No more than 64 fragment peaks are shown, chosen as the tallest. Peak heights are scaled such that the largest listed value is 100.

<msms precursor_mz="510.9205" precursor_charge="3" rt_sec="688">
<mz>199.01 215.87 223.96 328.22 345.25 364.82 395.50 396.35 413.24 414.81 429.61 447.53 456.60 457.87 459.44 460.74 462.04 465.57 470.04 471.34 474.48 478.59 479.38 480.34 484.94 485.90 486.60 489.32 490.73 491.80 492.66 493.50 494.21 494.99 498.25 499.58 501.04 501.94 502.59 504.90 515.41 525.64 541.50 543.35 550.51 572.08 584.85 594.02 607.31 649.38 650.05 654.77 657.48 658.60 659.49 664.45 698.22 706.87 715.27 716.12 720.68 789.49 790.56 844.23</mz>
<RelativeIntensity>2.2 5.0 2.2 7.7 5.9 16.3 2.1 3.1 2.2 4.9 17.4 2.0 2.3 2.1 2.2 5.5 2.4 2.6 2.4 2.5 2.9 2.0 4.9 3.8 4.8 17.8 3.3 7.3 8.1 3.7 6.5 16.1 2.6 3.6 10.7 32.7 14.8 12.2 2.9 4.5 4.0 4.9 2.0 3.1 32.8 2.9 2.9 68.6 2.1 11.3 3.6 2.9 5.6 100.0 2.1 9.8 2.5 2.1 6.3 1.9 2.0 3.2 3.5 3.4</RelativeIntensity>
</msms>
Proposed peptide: TNESEIEGRPTAAR [99%]
Mods: none
Chemical formula: C61H103N21O25
Calculated monoisotopic mass: 1529.7434 Da
Precursor error: -2.4 ppm
Share of listed intensity explained: 59%
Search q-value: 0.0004
Species: Eubacterium maltosivorans
Order not fixed by the main ion series: T1-N2, G8-R9, P10-R14
What each peak is: 345.25 [b3], 364.82 [y7^2], 429.61 [y8^2], 485.90 [y9^2], 498.25 [y5-NH3], 499.58 [b9-H2O^2], 515.41 [y5], 550.51 [y10^2], 594.02 [y11^2], 649.38 [y12-H2O^2], 658.60 [y12^2]

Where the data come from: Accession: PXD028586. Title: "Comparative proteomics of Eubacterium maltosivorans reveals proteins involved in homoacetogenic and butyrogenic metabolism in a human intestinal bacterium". Sample organism: Eubacterium maltosivorans. Eubacterium maltosivorans, a human intestinal acetogen, was grown on lactate plus acetate, on H2/CO2, or on glucose to find proteins involved in lactate use and in the Wood-Ljungdahl pathway. Cell proteomes from each growth condition (three biological replicates each) were compared. Conditions of this sample: material: cells; time: late exponential phase. The protease used was trypsin. Peptides were fragmented with CID and the spectra were recorded on LTQ Orbitrap. Fragment masses are of low resolution, good to about 0.5 m/z.